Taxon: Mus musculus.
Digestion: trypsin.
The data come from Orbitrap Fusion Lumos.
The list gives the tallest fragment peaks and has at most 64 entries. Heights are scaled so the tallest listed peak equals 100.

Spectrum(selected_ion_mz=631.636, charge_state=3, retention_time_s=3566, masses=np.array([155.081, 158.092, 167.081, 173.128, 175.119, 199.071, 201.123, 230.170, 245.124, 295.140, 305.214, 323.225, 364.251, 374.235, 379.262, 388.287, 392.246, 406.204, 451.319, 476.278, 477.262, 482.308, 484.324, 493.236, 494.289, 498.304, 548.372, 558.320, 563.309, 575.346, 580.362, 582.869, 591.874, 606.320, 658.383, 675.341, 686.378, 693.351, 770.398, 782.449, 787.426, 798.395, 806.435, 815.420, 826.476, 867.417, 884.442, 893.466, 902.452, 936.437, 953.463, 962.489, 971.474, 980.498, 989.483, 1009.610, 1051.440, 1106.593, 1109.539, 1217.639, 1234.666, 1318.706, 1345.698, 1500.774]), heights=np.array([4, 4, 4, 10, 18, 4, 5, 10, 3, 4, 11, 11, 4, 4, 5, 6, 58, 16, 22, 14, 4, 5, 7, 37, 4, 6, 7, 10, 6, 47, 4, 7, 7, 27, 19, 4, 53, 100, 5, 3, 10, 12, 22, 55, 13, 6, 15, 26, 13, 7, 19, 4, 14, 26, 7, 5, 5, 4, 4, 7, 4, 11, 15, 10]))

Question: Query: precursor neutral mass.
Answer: Mass (neutral) 1891.886 Da, computed as (m/z − 1.00728) × 3.

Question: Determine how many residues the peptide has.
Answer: It has 15 residues.

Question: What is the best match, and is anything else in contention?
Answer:
- [TMTpro]-SPS[Phospho]QESSISLSGSSR, probability 95%

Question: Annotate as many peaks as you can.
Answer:
175.12  y1
406.20  y4
493.24  y5
606.32  y6
693.35  y7
806.44  y8
893.47  y9
980.50  y10
1109.54  y11
392.25  b1
158.09  y1-NH3
245.12  y2-NH3
675.34  y7-H2O
962.49  y10-H2O
558.32  b3-H3PO4
686.38  b4-H3PO4
815.42  b5-H3PO4
902.45  b6-H3PO4
989.48  b7-H3PO4
364.25  a1
173.13  int(SI-CO)
201.12  int(SI)
305.21  intact tag

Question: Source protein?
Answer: Transcription factor HIVEP3 (Hivep3, A2A884), residues 913 to 927.